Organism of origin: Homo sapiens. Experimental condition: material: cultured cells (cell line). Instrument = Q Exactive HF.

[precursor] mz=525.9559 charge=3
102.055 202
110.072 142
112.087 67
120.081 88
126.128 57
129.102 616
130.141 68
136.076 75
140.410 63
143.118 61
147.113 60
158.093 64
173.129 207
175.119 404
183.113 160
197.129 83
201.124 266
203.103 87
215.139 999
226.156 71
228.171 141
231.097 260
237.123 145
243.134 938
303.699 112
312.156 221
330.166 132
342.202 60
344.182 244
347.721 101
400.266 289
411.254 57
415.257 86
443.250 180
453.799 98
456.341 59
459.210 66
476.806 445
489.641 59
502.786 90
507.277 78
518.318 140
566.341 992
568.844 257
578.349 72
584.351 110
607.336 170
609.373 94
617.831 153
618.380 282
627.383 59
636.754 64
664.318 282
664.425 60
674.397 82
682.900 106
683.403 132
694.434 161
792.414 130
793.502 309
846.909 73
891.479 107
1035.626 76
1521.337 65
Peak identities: 175.119 [y1+ +R] | 400.266 [y3+ +PK] | 664.318 [y5+ +PS[+79.9663]] | 792.414 [y6+ +K] | 891.479 [y7+ +V] | 502.786 [y8++ +I] | 617.831 [y10++ +TE] | 243.134 [b2+ +LE] | 342.202 [b3+ +V] | 443.250 [b4+ +T] | 158.093 [y1-NH3+] | 566.341 [y5-H3PO4+] | 694.434 [y6-H3PO4+] | 347.721 [y6-H3PO4++] | 793.502 [y7-H3PO4+] | 453.799 [y8-H3PO4++] | 1035.626 [y9-H3PO4+] | 518.318 [y9-H3PO4++] | 568.844 [y10-H3PO4++] | 618.380 [y11-H3PO4++] | 682.900 [y12-H3PO4++] | 215.139 [a2+] | 415.257 [a4+] | 173.129 [int(VT-CO)] | 183.113 [int(VT-H2O)] | 201.124 [int(VT)] | 203.103 [int(TE-CO)] | 226.156 [int(KP)] | 228.171 [int(VK)] | 231.097 [int(TE)] | 312.156 [int(EVT-H2O)] | 330.166 [int(EVT)] | 344.182 [int(TEI)] | 459.210 [int(EVTE)] | 102.055 [imm E] | 112.087 [imm R-NH3] | 683.403 [y12-H3PO4++ 13C]
Best candidate: LEVTEIVKPS[+79.9663]PKR
Probability correct: 99%
Also possible: none
PTMs: phosphorylation on S10
Chemical formula: C67H119N18O23P
Calculated monoisotopic mass: 1574.8433 Da
Precursor mass error: +1.6 ppm
Explained intensity: 73%
Source protein: E3 ubiquitin-protein ligase RBBP6 (RBBP6, Q7Z6E9)
Position in protein: 1170-1182
Taxon: Homo sapiens